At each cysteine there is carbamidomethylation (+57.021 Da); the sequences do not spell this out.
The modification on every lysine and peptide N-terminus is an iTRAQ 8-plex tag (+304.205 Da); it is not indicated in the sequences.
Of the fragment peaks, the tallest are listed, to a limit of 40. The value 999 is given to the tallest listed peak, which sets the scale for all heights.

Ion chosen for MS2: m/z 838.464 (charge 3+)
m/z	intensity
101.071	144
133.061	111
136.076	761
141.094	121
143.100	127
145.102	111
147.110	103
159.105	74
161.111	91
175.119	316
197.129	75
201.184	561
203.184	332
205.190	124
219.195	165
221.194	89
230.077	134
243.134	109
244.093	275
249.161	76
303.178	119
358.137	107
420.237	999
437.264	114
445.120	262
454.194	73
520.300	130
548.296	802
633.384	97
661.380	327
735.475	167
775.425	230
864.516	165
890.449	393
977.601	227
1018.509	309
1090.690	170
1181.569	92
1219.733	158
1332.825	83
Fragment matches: 420.24 -> b1, 548.30 -> b2, 136.08 -> Y immonium, 890.45 -> b5, 661.38 -> b3, 175.12 -> y1, 1018.51 -> b6, 244.09 -> int. DQ, 775.43 -> b4, 977.60 -> y5, 1090.69 -> y6, 735.48 -> y3, 864.52 -> y4, 1219.73 -> y7, 101.07 -> Q immonium, 230.08 -> int. ND, 520.30 -> a2, 303.18 -> y2, 243.13 -> int. LE, 358.14 -> int. NDQ, 633.38 -> a3, 1181.57 -> b7, 1332.83 -> y8
Sequences that fit:
#1 DQLNDQYLELLEKQR, probability 99%
Mods: only the fixed ones
Elemental formula: C96[13C]14H181N29[15N]2O35
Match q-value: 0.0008
Order taken from the database: none

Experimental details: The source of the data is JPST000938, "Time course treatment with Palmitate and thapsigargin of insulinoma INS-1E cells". The sample originates from Rattus rattus. Conditions of this sample: material: INS-1E insulinoma cells; strain: INS-1E. The digestion used trypsin. Instrument and fragmentation method: LTQ Orbitrap Velos, HCD.